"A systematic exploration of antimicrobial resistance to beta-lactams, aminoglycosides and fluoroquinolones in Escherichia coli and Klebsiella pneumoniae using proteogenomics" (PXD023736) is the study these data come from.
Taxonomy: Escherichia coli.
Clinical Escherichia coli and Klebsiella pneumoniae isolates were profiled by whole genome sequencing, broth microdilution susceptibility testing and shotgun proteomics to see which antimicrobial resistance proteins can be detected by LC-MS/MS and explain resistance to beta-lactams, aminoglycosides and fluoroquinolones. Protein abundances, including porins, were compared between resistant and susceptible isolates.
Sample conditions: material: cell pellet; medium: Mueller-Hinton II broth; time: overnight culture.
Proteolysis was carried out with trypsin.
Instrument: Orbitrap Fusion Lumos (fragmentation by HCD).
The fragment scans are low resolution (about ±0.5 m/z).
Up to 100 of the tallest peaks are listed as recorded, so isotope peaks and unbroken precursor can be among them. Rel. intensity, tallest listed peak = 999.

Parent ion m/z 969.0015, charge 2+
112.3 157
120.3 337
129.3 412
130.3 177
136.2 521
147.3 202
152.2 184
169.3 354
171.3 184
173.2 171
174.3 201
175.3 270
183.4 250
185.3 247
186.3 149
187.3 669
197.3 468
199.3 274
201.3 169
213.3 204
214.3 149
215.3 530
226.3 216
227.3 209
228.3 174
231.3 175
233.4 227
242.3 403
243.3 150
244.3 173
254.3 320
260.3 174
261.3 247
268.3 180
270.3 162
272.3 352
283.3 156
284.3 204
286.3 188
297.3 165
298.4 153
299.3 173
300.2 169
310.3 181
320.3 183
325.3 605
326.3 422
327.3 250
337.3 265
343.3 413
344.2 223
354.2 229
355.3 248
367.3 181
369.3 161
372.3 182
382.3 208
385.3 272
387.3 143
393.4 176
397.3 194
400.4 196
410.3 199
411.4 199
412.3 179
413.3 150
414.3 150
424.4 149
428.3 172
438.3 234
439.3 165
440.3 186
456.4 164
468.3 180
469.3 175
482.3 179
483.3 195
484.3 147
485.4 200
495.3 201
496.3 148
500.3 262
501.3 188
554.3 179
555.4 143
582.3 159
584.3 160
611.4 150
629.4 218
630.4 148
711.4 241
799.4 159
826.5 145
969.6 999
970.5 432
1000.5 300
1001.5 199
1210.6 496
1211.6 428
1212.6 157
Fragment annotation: 129.3 b2 or y1-H2O | 136.2 Y immonium | 147.3 y1 | 242.3 b3 | 325.3 b4-H2O | 337.3 y2 | 343.3 b4 | 428.3 a5 | 438.3 b5-H2O | 456.4 b5 | 482.3 y3-H2O | 483.3 y3-NH3 | 485.4 a6 | 495.3 b6-H2O | 500.3 y3 | 611.4 y4-H2O | 629.4 y4 | 799.4 y6 | 1000.5 y9 | 1001.5 y9 M+1 | 1210.6 y11 | 1211.6 y11 M+1
Best match: AGLTLGVDPLGGSGIEYW(kyn)K
ID confidence: fairly confident
Other contenders: -
Elemental formula: C88H137N21O28; Theoretical neutral mass: 1935.9942 Da; Precursor mass error: -3.0 ppm; Intensity explained: 27%; Cleavages seen: 10 of 18; From protein: Phosphoglucomutase (pgm, P36938); Position in protein: 227-245; Taxon: Escherichia coli; Observed mass: 1935.988 Da; Order not shown by the fragments: A1-L3, G6-D8, P9-L10, G11-S13, G14-I15